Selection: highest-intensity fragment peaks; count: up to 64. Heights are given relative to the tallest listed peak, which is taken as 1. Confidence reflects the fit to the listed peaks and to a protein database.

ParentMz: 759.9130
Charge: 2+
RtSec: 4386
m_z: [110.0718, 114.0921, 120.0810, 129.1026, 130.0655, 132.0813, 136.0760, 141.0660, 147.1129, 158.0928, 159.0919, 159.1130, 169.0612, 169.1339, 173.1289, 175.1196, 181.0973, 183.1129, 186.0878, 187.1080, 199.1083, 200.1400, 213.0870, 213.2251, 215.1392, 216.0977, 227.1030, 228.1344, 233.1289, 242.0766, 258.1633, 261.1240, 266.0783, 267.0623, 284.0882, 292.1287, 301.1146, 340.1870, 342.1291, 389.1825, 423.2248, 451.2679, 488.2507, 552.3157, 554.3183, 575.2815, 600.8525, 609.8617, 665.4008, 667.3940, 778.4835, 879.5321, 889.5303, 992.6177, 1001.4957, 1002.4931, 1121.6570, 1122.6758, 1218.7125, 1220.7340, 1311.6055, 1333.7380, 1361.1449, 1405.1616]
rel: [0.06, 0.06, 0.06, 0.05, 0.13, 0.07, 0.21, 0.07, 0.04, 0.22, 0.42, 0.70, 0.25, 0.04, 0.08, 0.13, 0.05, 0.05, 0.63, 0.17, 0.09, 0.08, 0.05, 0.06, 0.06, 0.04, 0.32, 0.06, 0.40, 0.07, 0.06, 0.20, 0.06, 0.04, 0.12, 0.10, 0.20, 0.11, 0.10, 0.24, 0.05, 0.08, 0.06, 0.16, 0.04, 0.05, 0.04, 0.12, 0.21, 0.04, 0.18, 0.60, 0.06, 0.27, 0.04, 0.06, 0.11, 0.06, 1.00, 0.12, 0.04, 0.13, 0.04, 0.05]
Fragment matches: 1218.7125: y10, 186.0878: b2, 879.5321: y7, 227.1030: int PE, 992.6177: y8, 169.0612: b2-17, 158.0928: a2, 136.0760: immonium Y, 665.4008: y5, 301.1146: b3, 778.4835: y6, 552.3157: y4, 1333.7380: y11, 175.1196: y1, 284.0882: b3-17, 609.8617: y10^2+, 1121.6570: y9, 340.1870: int PEI, 342.1291: int DPE, 199.1083: int PE-28, 451.2679: y3, 215.1392: int IT, 213.0870: int DP, 600.8525: y10-18^2+, 554.3183: int PEITL
Best hit: NADPEITLLTYLR
How sure: 99%
Alternatives: none in contention
Modifications: none
Molecular formula: C68H111N17O22
Calculated monoisotopic mass: 1517.8090 Da
Precursor mass error: +1.6 ppm
Share of listed intensity explained: 57%
Bonds covered: 10 of 12
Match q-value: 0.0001
Taxon: Danio rerio
Observed mass: 1517.811 Da

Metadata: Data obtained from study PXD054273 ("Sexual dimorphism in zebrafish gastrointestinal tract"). The material is from Danio rerio. Recorded for this sample: material: gastrointestinal tract. The peptides result from digestion with trypsin. Data were collected with HCD fragmentation on Q Exactive HF.